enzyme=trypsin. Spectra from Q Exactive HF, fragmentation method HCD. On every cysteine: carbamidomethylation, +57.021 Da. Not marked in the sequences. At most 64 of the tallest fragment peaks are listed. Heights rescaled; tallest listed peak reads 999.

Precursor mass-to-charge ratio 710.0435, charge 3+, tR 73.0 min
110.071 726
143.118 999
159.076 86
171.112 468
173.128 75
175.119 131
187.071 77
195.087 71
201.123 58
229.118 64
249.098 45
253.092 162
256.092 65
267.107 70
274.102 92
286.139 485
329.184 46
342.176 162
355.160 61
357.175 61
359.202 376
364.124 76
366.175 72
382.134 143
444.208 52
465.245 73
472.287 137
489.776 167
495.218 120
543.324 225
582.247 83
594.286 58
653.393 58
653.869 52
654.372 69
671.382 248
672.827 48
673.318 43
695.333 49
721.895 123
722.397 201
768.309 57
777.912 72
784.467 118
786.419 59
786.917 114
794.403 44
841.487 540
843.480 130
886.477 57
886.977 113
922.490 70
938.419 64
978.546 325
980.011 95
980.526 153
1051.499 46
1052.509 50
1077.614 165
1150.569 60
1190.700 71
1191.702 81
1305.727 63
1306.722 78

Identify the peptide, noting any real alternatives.
GLDASIEHDIVHGLQALPSR
Match confidence: high

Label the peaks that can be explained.
imm(H) 110.071
a2+ 143.118
internal AS 159.076
b2+ 171.112
internal SI-CO 173.128
y1+ 175.119
internal DA 187.071
internal HG 195.087
internal SI 201.123
internal LD 229.118
internal EH-H2O 249.098
internal HD 253.092
internal DAS-H2O 256.092
internal EH 267.107
internal DAS 274.102
b3+ 286.139
a4+ 329.184
y3-NH3+ 342.176
b4+ 357.175
y3+ 359.202
internal EHD-H2O 364.124
internal HDI 366.175
internal EHD 382.134
b5+ 444.208
internal HDIV 465.245
y4+ 472.287
y9++ 489.776
internal IEHD 495.218
y5+ 543.324
y6+ 671.382
b13++ 672.827
y13++ 721.895
y13++ isotope 722.397
y7+ 784.467
y14++ 786.419
y8+ 841.487
y16++ 886.477
y16++ isotope 886.977
b9+ 938.419
y9+ 978.546
b10+ 1051.499
b10+ isotope 1052.509
y10+ 1077.614
b11+ 1150.569
y11+ 1190.700
y11+ isotope 1191.702
y12+ 1305.727
y12+ isotope 1306.722

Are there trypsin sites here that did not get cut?
No, none.

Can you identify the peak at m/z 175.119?
m/z 175.119, ion y1+, the last residue (R), charge 1+.

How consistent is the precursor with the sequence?
theoretical_mz=710.0430; error=+0.7 ppm.

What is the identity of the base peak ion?
The ion observed at m/z 143.118 is a2+. It represents the first 2 residues (GL), charge 1+, minus CO.